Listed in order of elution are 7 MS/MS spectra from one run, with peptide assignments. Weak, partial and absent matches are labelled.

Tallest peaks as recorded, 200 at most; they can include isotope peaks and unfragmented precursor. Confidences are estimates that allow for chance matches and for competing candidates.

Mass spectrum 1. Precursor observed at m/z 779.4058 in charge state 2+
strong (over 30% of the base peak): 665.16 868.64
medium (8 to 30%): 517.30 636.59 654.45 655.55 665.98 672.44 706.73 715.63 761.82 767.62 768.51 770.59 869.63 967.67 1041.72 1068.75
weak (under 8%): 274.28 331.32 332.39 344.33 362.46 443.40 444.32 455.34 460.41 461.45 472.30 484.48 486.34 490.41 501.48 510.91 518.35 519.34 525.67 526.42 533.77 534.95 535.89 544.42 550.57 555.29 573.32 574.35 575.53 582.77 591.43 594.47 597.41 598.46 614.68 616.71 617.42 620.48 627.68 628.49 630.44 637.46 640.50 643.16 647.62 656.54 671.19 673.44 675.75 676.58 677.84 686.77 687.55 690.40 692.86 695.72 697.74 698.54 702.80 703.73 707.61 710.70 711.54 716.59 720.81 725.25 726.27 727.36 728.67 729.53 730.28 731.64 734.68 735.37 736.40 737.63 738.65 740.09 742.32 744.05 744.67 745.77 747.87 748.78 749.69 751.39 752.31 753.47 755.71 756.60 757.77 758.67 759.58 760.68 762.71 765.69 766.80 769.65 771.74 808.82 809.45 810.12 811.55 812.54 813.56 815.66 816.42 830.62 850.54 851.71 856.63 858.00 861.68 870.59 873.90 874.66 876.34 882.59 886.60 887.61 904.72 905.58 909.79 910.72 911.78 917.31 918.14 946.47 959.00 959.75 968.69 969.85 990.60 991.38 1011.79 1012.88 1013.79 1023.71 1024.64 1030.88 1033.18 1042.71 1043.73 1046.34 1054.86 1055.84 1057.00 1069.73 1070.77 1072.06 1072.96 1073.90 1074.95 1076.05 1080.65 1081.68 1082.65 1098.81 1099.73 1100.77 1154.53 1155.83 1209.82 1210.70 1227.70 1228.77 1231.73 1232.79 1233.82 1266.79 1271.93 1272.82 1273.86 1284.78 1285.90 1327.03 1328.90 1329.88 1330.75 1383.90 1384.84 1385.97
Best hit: AGTPYTVTLHGE[Carbamidomethyl]VR, probability 0.80 or AGTPYTVTLH[Carbamidomethyl]GEVR, probability 0.05
Assigned peaks, taking the likeliest candidate: 274.28 -> y(2), 460.41 -> y(3), 472.30 -> b(5)-H2O, 517.30 -> y(4), 518.35 -> y(4) isotope, 534.95 -> y(9)++, 573.32 -> b(6)-H2O, 574.35 -> b(6)-H2O isotope, 654.45 -> y(5), 655.55 -> y(5) isotope, 665.16 -> y(11)++, 672.44 -> b(7)-H2O, 673.44 -> b(7)-H2O isotope, 690.40 -> b(7), 706.73 -> y(12)-H2O++, 715.63 -> y(12)++, 744.05 -> y(13)++, 767.62 -> y(6), 768.51 -> y(6) isotope, 770.59 -> prec-H2O++, 868.64 -> y(7), 869.63 -> y(7) isotope, 886.60 -> b(9)-H2O, 887.61 -> b(9)-H2O isotope, 967.67 -> y(8), 968.69 -> y(8) isotope, 1023.71 -> b(10)-H2O, 1024.64 -> b(10)-H2O isotope, 1041.72 -> b(10), 1042.71 -> b(10) isotope, 1068.75 -> y(9), 1069.73 -> y(9) isotope, 1098.81 -> b(11), 1099.73 -> b(11) isotope, 1231.73 -> y(10), 1232.79 -> y(10) isotope, 1284.78 -> b(12), 1285.90 -> b(12) isotope, 1328.90 -> y(11), 1329.88 -> y(11) isotope, 1383.90 -> b(13), 1384.84 -> b(13) isotope

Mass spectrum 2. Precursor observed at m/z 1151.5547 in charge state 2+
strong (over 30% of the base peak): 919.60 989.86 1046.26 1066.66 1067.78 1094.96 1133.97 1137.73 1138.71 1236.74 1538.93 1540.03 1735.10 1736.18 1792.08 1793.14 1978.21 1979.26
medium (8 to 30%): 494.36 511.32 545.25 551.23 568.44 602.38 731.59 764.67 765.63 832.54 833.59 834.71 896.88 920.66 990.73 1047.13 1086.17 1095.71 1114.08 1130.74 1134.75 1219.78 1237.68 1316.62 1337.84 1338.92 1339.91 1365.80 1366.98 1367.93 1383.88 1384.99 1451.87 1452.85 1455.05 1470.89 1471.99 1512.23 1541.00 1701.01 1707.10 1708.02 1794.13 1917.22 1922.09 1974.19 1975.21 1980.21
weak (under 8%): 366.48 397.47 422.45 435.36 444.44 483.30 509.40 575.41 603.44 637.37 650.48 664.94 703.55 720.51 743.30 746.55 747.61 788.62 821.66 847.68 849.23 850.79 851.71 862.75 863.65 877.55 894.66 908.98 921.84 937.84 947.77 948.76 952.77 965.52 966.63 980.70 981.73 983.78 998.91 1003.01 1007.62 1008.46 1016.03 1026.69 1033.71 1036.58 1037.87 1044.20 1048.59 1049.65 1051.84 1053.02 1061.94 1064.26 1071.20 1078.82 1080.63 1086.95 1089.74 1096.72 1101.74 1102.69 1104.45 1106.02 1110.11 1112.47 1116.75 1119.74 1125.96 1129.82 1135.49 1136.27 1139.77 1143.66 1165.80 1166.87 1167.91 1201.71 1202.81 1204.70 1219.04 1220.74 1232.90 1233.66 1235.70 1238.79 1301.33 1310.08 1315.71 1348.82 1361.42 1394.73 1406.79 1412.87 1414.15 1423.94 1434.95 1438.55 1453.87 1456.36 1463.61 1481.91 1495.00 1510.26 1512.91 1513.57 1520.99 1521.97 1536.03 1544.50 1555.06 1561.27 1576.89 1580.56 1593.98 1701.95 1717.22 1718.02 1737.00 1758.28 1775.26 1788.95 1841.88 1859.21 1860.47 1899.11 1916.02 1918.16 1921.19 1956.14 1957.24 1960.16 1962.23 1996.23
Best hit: NPLGEGPVSNTVAFSTESAD[Carbamidomethyl]PR, probability 0.60 or NPLGEGPVSNTVAFSTE[Carbamidomethyl]SADPR, probability 0.05
Assigned peaks, taking the likeliest candidate: 444.44 -> y(3), 494.36 -> b(5)-NH3, 511.32 -> b(5), 568.44 -> b(6), 602.38 -> y(5), 603.44 -> y(5) isotope, 731.59 -> y(6), 746.55 -> b(8)-H2O, 747.61 -> b(8)-NH3, 764.67 -> b(8), 765.63 -> b(8) isotope, 832.54 -> y(7), 896.88 -> y(17)++, 919.60 -> y(8), 920.66 -> y(8) isotope, 989.86 -> y(19)++, 1046.26 -> y(20)++, 1066.66 -> y(9) or b(11), 1094.96 -> y(21)++, 1137.73 -> y(10), 1138.71 -> y(10) isotope, 1165.80 -> b(12), 1219.78 -> b(13)-NH3 or y(11)-NH3, 1236.74 -> y(11), 1237.68 -> y(11) isotope, 1337.84 -> y(12), 1338.92 -> y(12) isotope, 1365.80 -> b(14)-H2O, 1366.98 -> b(14)-H2O isotope, 1383.88 -> b(14), 1384.99 -> b(14) isotope, 1451.87 -> y(13), 1470.89 -> b(15), 1471.99 -> b(15) isotope, 1538.93 -> y(14), 1540.03 -> y(14) isotope, 1701.01 -> b(17), 1701.95 -> b(17) isotope, 1718.02 -> y(16)-NH3, 1735.10 -> y(16), 1736.18 -> y(16) isotope, 1792.08 -> y(17), 1793.14 -> y(17) isotope, 1960.16 -> y(19)-H2O, 1978.21 -> y(19), 1979.26 -> y(19) isotope

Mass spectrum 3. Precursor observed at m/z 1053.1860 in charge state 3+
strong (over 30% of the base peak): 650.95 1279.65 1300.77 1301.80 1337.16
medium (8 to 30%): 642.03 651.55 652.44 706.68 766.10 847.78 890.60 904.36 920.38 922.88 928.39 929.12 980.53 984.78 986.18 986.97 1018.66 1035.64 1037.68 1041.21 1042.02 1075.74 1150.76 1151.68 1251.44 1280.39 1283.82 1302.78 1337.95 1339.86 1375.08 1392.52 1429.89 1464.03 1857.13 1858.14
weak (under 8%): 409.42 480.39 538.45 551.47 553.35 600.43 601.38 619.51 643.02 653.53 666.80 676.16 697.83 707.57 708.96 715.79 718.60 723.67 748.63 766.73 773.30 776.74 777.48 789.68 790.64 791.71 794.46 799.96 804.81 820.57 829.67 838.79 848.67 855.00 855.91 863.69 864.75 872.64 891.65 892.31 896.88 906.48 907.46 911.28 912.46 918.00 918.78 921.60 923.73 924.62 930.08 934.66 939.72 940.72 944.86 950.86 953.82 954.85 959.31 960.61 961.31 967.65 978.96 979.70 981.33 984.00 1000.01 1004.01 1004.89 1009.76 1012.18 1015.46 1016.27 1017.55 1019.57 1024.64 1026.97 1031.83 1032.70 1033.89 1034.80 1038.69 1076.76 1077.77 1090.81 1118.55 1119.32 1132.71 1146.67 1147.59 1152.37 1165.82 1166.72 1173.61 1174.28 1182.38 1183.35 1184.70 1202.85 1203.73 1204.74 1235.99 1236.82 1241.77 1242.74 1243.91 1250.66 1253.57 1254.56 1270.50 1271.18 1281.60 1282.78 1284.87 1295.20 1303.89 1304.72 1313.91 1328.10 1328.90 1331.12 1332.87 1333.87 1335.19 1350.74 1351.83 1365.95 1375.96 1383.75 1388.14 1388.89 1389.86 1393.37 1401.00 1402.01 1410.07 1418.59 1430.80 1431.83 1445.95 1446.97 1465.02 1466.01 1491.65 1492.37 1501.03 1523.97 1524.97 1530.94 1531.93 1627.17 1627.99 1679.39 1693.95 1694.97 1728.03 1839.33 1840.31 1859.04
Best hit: LSGVQDGHQDISLLYTEPGAGQ[Deamidated]THTAASFR, probability 0.15 or LSGVQDGHQDISLLYTEPGAGQTHTAASFR picked at isotope +1, probability 0.10
Assigned peaks, taking the likeliest candidate: 409.42 -> y(3), 480.39 -> y(4), 551.47 -> y(5), 600.43 -> b(6), 651.55 -> y(13)++, 794.46 -> b(8), 847.78 -> y(24)-H2O+++ or y(16)++, 890.60 -> y(8), 891.65 -> y(8) isotope, 920.38 -> b(17)-H2O++, 929.12 -> b(17)++, 986.97 -> y(28)+++, 1037.68 -> b(10), 1038.69 -> b(10) isotope, 1150.76 -> b(11), 1251.44 -> y(23)++, 1279.65 -> y(24)++, 1283.82 -> y(13)-H2O, 1284.87 -> y(13)-H2O isotope, 1337.16 -> y(25)++, 1339.86 -> b(26)++, 1350.74 -> b(13), 1351.83 -> b(13) isotope, 1375.08 -> b(27)++, 1392.52 -> y(26)-H2O++, 1464.03 -> b(14), 1465.02 -> b(14) isotope, 1694.97 -> y(16), 1728.03 -> b(16), 1857.13 -> b(17), 1858.14 -> b(17) isotope

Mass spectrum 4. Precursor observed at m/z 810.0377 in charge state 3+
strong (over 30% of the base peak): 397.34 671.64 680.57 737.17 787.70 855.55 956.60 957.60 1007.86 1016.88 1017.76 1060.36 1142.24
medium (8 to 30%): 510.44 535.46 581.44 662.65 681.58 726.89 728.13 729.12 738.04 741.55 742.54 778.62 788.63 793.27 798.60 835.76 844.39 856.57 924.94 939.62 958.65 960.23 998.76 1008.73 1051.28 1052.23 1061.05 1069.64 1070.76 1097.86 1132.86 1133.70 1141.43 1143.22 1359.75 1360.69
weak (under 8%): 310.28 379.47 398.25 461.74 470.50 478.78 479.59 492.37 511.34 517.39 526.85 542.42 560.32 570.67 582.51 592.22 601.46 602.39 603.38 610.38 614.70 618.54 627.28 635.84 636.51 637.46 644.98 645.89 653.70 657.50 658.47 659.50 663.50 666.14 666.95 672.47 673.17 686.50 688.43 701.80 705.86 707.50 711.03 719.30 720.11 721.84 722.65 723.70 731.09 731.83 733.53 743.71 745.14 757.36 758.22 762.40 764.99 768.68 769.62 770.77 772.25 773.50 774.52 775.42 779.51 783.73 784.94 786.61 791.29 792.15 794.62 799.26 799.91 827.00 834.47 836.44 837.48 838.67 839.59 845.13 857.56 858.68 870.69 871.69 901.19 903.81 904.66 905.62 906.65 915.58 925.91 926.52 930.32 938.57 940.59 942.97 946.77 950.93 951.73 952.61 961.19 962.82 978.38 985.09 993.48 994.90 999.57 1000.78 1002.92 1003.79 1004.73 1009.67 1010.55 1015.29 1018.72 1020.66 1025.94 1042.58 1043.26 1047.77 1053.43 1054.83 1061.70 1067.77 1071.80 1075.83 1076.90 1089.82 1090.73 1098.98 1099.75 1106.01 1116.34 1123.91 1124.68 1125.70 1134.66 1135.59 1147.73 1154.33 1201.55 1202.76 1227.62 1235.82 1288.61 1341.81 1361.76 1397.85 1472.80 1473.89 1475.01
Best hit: SFSTFD[Carbamidomethyl]KDTDSAITNC[Carbamidomethyl]ALSYK, probability 0.30 or SFSTFDKD[Carbamidomethyl]TDSAITNC[Carbamidomethyl]ALSYK, probability 0.15 or [Carbamidomethyl]-SFSTFDKDTDSAITNC[Carbamidomethyl]ALSYK, probability 0.15
Assigned peaks, taking the likeliest candidate: 310.28 -> y(2), 397.34 -> y(3), 398.25 -> y(3) isotope, 492.37 -> y(4)-H2O, 510.44 -> y(4), 511.34 -> y(4) isotope, 535.46 -> y(9)++, 581.44 -> y(5), 582.51 -> y(5) isotope, 671.64 -> b(12)-H2O++ or y(12)++, 680.57 -> b(12)++, 728.13 -> b(13)-H2O++, 737.17 -> b(13)++, 741.55 -> y(6), 778.62 -> b(14)-H2O++, 787.70 -> b(14)++, 844.39 -> b(15)++ or y(15)++, 855.55 -> y(7), 856.57 -> y(7) isotope, 938.57 -> y(8)-H2O, 939.62 -> y(8)-NH3, 940.59 -> y(8)-NH3 isotope, 956.60 -> y(8), 957.60 -> y(8) isotope, 960.23 -> b(17)++, 1007.86 -> b(18)-H2O++, 1016.88 -> b(18)++, 1051.28 -> b(19)-H2O++, 1060.36 -> b(19)++, 1069.64 -> y(9), 1070.76 -> y(9) isotope, 1097.86 -> y(19)++, 1132.86 -> b(20)-H2O++, 1141.43 -> b(20)++, 1201.55 -> b(10), 1288.61 -> b(11), 1359.75 -> b(12), 1360.69 -> b(12) isotope, 1472.80 -> b(13), 1473.89 -> b(13) isotope

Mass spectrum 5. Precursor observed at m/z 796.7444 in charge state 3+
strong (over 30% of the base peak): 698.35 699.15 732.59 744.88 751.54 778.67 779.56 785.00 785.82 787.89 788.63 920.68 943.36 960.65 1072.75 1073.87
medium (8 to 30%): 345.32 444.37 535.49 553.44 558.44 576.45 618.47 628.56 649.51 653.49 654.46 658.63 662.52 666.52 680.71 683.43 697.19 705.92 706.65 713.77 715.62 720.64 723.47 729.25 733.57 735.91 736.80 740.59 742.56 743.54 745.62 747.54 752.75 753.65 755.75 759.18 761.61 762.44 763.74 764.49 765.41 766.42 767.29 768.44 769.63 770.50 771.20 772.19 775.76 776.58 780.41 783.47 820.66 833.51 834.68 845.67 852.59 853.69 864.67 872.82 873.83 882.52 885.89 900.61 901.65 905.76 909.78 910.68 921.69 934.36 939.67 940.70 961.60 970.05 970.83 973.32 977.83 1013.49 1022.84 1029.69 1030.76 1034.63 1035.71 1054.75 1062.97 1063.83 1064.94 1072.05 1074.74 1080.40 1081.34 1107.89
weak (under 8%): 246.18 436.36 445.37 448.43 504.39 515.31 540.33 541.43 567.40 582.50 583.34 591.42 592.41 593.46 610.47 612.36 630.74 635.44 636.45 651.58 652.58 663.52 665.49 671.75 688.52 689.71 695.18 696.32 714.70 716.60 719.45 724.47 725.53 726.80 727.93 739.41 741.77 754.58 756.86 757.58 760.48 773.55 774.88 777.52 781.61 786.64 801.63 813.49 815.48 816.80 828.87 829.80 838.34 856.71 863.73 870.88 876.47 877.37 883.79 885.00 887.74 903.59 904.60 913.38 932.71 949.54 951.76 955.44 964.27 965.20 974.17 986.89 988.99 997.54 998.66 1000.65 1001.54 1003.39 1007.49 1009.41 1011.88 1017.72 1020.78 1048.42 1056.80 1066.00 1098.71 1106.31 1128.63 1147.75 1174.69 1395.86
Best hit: IESSSPTVVEGQTLDLNC[Propionamide]VVAR, probability 0.40
Assigned peaks: 345.32 -> y(3), 444.37 -> y(4), 504.39 -> b(5), 618.47 -> y(5), 658.63 -> b(13)++, 680.71 -> y(12)++, 732.59 -> y(6), 733.57 -> y(6) isotope, 744.88 -> y(13)++, 801.63 -> b(8), 845.67 -> y(7), 900.61 -> b(9), 901.65 -> b(9) isotope, 943.36 -> y(17)++, 960.65 -> y(8), 961.60 -> y(8) isotope, 973.32 -> b(18)++, 1022.84 -> b(19)++, 1029.69 -> b(10), 1073.87 -> y(9) or y(20)++, 1107.89 -> b(21)++, 1174.69 -> y(10)

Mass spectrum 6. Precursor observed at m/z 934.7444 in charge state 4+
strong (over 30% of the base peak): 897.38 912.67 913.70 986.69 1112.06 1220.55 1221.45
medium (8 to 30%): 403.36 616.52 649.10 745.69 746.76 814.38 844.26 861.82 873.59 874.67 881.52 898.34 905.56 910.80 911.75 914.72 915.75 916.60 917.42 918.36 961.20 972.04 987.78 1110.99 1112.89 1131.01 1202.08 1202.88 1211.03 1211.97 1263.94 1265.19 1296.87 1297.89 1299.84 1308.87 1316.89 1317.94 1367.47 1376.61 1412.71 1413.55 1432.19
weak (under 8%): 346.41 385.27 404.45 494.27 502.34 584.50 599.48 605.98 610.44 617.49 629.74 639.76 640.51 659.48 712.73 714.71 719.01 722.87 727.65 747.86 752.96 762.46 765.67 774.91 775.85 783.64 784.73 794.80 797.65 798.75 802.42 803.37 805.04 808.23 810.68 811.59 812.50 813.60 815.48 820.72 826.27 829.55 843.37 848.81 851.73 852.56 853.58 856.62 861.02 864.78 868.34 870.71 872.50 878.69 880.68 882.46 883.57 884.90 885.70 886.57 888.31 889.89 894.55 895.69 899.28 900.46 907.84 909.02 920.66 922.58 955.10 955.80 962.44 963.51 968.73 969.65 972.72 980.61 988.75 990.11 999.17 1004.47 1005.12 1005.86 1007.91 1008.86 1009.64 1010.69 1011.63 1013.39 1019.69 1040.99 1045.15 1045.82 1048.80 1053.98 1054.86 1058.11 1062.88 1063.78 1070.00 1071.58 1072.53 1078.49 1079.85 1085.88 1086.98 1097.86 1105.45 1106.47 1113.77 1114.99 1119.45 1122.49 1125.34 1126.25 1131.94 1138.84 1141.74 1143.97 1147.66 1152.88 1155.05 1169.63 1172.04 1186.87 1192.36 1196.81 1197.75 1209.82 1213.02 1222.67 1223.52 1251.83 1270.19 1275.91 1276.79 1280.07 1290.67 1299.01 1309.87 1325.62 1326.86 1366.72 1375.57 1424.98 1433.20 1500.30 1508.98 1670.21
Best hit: VVEREEAVPEASPVTQ[Deamidated]AGASVITVETVIQENVGAQK, probability 0.65 or VVEREEAVPEASPVTQAGASVITVETVIQENVGAQK picked at isotope +1, probability 0.10 or VVER[Deamidated]EEAVPEASPVTQAGASVITVETVIQENVGAQK, probability 0.10
Assigned peaks, taking the likeliest candidate: 346.41 -> y(3), 403.36 -> y(4), 404.45 -> y(4) isotope, 616.52 -> y(6), 617.49 -> y(6) isotope, 649.10 -> b(12)++, 813.60 -> b(7), 873.59 -> y(8), 874.67 -> y(8) isotope, 897.38 -> b(17)++, 912.67 -> b(8), 913.70 -> b(8) isotope, 972.04 -> y(19)++, 986.69 -> y(9), 987.78 -> y(9) isotope, 1186.87 -> y(11), 1209.82 -> b(11), 1220.55 -> y(24)++, 1296.87 -> b(12), 1297.89 -> y(12)-H2O, 1299.01 -> y(12)-H2O isotope, 1299.84 -> y(26)++, 1412.71 -> y(28)++

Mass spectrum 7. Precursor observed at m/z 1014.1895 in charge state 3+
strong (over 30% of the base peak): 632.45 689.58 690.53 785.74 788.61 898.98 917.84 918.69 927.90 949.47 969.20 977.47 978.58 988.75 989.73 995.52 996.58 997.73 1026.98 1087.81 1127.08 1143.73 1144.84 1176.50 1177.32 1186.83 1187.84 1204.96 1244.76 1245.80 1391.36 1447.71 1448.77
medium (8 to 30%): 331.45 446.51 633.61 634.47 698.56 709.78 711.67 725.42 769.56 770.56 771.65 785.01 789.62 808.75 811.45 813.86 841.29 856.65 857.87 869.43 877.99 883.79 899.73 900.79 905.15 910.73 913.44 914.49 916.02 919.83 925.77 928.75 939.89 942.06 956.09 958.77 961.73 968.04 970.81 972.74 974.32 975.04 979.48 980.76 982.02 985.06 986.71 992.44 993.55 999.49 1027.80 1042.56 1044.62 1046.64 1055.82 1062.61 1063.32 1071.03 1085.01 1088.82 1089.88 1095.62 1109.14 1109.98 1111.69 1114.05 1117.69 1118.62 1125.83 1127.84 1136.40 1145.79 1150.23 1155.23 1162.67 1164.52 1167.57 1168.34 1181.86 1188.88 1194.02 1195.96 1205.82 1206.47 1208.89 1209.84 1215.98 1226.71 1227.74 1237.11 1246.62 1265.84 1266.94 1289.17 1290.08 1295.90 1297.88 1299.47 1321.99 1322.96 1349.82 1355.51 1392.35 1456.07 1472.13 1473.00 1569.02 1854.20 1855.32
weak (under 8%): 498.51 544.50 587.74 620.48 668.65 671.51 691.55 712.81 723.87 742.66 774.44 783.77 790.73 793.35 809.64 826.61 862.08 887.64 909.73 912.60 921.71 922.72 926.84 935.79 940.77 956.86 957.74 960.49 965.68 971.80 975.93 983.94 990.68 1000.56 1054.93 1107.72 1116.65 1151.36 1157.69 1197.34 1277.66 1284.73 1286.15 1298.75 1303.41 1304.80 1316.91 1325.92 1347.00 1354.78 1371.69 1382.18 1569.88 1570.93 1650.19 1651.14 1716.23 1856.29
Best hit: TPVLSAEASTGETPN[Deamidated]LGEVVVAEVGWDALK, probability 0.50
Assigned peaks: 331.45 -> y(3), 446.51 -> y(4), 498.51 -> b(5), 544.50 -> y(10)++, 632.45 -> y(5), 633.61 -> y(5) isotope, 689.58 -> y(6), 690.53 -> y(6) isotope, 698.56 -> b(7), 769.56 -> b(8), 785.74 -> b(16)++, 788.61 -> y(7), 793.35 -> y(15)++, 856.65 -> b(9), 898.98 -> y(17)++, 917.84 -> y(8), 918.69 -> y(8) isotope, 927.90 -> b(19)++, 949.47 -> y(18)++, 977.47 -> b(20)++, 986.71 -> a(11), 988.75 -> y(9), 989.73 -> y(9) isotope, 1026.98 -> b(21)++, 1087.81 -> y(10), 1088.82 -> y(10) isotope, 1127.08 -> b(23)++, 1143.73 -> b(12), 1144.84 -> b(12) isotope, 1186.83 -> y(11), 1187.84 -> y(11) isotope, 1244.76 -> b(13), 1245.80 -> b(13) isotope, 1391.36 -> b(28)++, 1447.71 -> b(29)++

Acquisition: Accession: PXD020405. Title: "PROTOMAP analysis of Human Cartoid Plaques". Taxon: Homo sapiens. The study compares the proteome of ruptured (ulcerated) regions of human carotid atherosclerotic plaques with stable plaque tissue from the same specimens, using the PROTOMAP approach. Sample conditions: material: carotid atherosclerotic plaque tissue; clinical group: carotid atherosclerosis; method: SDS-PAGE in-gel tryptic digest, label-free LC-MS/MS; fraction: gel band 1. The sample was digested using trypsin. Fragmented using CID. Fragment tolerance: 0.5 m/z.